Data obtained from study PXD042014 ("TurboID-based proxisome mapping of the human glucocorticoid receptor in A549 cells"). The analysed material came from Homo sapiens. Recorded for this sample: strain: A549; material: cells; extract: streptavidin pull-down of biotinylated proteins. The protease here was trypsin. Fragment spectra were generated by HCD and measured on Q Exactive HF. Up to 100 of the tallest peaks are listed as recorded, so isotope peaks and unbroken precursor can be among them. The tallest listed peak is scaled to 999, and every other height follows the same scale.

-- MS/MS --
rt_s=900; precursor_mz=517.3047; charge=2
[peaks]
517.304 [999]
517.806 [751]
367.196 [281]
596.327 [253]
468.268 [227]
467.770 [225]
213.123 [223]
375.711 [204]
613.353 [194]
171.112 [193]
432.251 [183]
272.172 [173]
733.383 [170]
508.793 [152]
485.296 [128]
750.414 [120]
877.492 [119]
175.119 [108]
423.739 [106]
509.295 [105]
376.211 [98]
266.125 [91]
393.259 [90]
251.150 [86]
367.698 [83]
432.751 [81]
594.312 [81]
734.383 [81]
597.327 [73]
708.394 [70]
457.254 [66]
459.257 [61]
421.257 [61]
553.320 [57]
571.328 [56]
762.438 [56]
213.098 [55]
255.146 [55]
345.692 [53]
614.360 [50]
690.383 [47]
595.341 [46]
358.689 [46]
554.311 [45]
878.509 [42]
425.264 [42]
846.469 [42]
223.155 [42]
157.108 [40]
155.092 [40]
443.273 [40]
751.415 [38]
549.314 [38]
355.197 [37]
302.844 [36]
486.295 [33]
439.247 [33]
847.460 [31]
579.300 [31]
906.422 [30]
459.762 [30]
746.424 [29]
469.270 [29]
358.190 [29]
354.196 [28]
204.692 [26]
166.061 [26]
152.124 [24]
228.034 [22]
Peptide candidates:
1. VALHQGRPR (confidence 99%)
Modified residues: none
Formula: C44H76N18O11
Theoretical neutral mass: 1032.5941 Da
Intensity explained: 79%
Bonds covered: 7 of 8
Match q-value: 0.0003
Species: Homo sapiens
Neutral mass: 1032.595 Da
Residues whose order the peaks leave open: G6-R7
Explained peaks: 517.304 prec^2, 517.806 prec^2 13C, 367.196 y6-17^2, 596.327 y5-17, 468.268 y4-17, 467.770 y8^2, 375.711 y6^2, 613.353 y5, 171.112 b2, 432.251 y7^2, 272.172 y2, 733.383 y6-17, 508.793 prec-17^2, 485.296 y4, 750.414 y6, 175.119 y1, 423.739 y7-17^2, 509.295 prec-17^2 13C, 376.211 y6^2 13C, 266.125 HQ internal, 393.259 a4, 251.150 LH internal, 367.698 y6-17^2 13C, 432.751 y7^2 13C, 734.383 y6-17 13C, 597.327 y5-17 13C, 459.257 y8-17^2, 421.257 b4, 762.438 b7, 255.146 y2-17, 614.360 y5 13C, 846.469 y7-17, 223.155 LH-28 internal, 157.108 y1-18, 751.415 y6 13C, 549.314 b5, 486.295 y4 13C, 459.762 y8-17^2 13C, 469.270 y4-17 13C